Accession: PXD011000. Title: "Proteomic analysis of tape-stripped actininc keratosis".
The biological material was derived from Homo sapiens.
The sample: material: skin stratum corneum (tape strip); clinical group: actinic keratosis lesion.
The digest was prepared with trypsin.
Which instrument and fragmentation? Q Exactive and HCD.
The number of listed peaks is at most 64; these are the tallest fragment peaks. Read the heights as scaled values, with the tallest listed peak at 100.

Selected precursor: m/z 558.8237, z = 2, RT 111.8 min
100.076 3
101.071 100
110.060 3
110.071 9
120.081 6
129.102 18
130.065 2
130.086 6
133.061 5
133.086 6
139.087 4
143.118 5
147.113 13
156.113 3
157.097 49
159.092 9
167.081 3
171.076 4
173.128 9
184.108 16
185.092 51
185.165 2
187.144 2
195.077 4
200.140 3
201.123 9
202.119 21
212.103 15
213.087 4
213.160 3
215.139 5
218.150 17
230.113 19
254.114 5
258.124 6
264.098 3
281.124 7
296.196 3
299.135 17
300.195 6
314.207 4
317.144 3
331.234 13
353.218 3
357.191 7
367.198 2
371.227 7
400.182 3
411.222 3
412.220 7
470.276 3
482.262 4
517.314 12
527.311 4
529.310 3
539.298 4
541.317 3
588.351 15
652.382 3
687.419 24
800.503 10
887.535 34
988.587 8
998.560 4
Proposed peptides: {"(+57.02)-ATSIVAWLAK": "fairly high"}
Molecular formula: C52H85N13O14
Calculated monoisotopic mass: 1115.6339 Da
Mass error: -0.9 ppm
Share of listed intensity explained: 61%
Cleavages seen: 9 of 9
From protein: Alpha-2-macroglobulin-like protein 1 (A2ML1, A8K2U0)
Position in protein: 1218-1227
Species: Homo sapiens
Order not shown by the fragments: none
Peaks accounted for:
101.071,a1
129.102,y1-H2O
130.086,y1-NH3
147.113,y1
159.092,imm(W)
185.165,IV-CO internal
200.140,y2-H2O
201.123,y2-NH3
202.119,a2
212.103,b2-H2O
213.160,IV internal
218.150,y2
230.113,b2
258.124,AW internal
299.135,b3-H2O
314.207,y3-NH3
317.144,b3
331.234,y3
357.191,VAW internal
371.227,SIVA internal
412.220,b4-H2O
470.276,IVAW internal
517.314,y4
588.351,y5
687.419,y6
800.503,y7
887.535,y8
988.587,y9